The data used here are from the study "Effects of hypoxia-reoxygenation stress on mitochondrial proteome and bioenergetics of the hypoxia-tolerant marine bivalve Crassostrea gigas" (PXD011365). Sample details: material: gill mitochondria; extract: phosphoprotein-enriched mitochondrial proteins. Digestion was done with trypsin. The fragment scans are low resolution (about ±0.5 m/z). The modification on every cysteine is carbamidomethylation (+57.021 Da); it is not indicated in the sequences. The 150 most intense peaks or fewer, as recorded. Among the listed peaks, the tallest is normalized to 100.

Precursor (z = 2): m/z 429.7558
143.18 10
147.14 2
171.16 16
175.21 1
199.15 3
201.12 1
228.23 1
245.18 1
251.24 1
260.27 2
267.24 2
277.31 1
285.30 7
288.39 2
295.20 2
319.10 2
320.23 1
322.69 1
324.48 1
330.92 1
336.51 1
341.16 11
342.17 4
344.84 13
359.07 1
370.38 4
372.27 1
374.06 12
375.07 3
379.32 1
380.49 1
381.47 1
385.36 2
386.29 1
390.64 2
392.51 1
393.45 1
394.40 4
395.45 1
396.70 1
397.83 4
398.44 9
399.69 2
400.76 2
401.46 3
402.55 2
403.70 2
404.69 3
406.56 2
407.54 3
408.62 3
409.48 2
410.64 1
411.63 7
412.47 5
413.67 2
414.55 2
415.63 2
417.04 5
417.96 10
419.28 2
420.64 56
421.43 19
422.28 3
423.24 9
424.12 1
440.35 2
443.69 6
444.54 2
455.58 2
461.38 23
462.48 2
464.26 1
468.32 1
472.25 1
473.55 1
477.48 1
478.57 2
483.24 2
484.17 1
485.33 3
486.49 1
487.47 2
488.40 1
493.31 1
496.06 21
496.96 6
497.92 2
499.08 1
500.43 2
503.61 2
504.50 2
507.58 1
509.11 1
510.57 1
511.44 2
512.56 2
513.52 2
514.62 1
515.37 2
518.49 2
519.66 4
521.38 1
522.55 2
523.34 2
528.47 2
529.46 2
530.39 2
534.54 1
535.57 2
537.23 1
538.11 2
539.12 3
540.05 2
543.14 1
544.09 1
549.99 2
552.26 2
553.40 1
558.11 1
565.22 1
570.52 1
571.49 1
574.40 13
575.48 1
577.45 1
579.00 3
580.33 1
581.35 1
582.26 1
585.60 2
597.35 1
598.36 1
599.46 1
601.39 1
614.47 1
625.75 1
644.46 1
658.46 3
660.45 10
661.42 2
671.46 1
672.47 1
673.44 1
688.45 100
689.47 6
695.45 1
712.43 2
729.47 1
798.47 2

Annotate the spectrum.
a2+ = 143.18, b2+ = 171.16, y2+ = 260.27, b3+ = 285.30, y6++ = 344.84, y3+ = 374.06, y3+ isotope = 375.07, b4+ = 398.44, precursor-H2O++ = 420.64, y4+ = 461.38, y4+ isotope = 462.48, b5+ = 485.33, y5+ = 574.40, y5+ isotope = 575.48, y6+ = 688.45, y6+ isotope = 689.47, b7+ = 712.43

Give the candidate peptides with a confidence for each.
AVNISNIK
Estimated confidence: 99%

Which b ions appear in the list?
b2, b3, b4, b5 and b7.